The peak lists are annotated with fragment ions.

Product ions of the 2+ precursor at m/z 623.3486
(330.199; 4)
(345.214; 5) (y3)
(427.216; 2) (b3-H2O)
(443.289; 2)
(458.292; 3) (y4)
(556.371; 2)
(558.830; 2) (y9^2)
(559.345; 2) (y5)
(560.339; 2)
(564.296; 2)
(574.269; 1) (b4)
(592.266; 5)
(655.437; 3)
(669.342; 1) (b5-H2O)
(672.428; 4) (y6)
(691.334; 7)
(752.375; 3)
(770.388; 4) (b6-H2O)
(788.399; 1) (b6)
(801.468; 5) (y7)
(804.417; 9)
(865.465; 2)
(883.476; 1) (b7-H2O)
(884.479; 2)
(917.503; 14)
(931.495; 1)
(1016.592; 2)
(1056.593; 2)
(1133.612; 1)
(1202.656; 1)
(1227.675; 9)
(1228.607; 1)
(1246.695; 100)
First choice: ETK(+86.04)ELTIPTK
Match confidence: 0.75
Lower-ranked matches: anything else (confidence 0.25)

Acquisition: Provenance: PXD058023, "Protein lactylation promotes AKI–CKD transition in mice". Sample: Mus musculus. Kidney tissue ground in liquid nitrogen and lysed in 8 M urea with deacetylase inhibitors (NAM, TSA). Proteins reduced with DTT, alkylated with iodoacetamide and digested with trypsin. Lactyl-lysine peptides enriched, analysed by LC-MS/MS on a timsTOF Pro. Experimental condition: material: kidney. Enzymatic digestion was performed using trypsin. Recorded on timsTOF Pro. Fragments with a clear isotope pattern were recalculated as singly charged ions.